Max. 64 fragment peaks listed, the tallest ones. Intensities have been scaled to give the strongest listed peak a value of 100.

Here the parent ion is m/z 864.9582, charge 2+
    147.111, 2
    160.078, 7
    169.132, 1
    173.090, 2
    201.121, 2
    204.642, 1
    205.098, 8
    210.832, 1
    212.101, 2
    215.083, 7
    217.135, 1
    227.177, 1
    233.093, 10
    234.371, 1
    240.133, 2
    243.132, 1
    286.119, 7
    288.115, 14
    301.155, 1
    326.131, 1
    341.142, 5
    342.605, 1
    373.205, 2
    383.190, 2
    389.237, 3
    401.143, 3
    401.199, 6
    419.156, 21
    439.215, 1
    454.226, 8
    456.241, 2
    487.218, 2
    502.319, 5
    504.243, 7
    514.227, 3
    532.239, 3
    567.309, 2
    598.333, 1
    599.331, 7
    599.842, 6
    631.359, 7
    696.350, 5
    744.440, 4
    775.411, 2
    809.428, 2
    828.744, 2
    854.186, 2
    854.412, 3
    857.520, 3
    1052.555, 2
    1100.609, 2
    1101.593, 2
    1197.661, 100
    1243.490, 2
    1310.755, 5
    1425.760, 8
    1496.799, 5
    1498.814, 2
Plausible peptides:
1) MTADLPNELIELLEK - 99%
Modifications: none
Explained intensity: 82%
Precursor neutral mass: 1727.902 Da
Specificity: one end was not made by the enzyme
Residues the ladder does not order: M1-T2, N7-E8, L13-E14
What each peak is:
    147.111, 2 [y1]
    160.078, 7 [?]
    169.132, 1 [?]
    173.090, 2 [int(TA)]
    201.121, 2 [?]
    204.642, 1 [?]
    205.098, 8 [a2]
    210.832, 1 [?]
    212.101, 2 [int(PN)]
    215.083, 7 [b2-H2O]
    217.135, 1 [?]
    227.177, 1 [?]
    233.093, 10 [b2]
    234.371, 1 [?]
    240.133, 2 [?]
    243.132, 1 [int(EL)]
    286.119, 7 [b3-H2O]
    288.115, 14 [int(TAD)]
    301.155, 1 [?]
    326.131, 1 [?]
    341.142, 5 [int(PNE)]
    342.605, 1 [?]
    373.205, 2 [?]
    383.190, 2 [?]
    389.237, 3 [y3]
    401.143, 3 [b4-H2O]
    401.199, 6 [int(TADL)]
    419.156, 21 [b4]
    439.215, 1 [?]
    454.226, 8 [int(LPNE)]
    456.241, 2 [?]
    487.218, 2 [?]
    502.319, 5 [y4]
    504.243, 7 [a5]
    514.227, 3 [b5-H2O]
    532.239, 3 [b5]
    567.309, 2 [int(PNELI)]
    598.333, 1 [?]
    599.331, 7 [y10++]
    599.842, 6 [?]
    631.359, 7 [y5]
    696.350, 5 [int(PNELIE)]
    744.440, 4 [y6]
    775.411, 2 [?]
    809.428, 2 [?]
    828.744, 2 [?]
    854.186, 2 [?]
    854.412, 3 [?]
    857.520, 3 [y7]
    1052.555, 2 [?]
    1100.609, 2 [y9]
    1101.593, 2 [?]
    1197.661, 100 [y10]
    1243.490, 2 [?]
    1310.755, 5 [y11]
    1425.760, 8 [y12]
    1496.799, 5 [y13]
    1498.814, 2 [?]

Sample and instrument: The biological material was derived from Homo sapiens. Conditions of this sample: strain: LS174T; material: colon epithelial cell line. Digestion of the proteins employed trypsin. MS used: Q Exactive. The software merged each recognised isotope cluster into one peak at charge 1.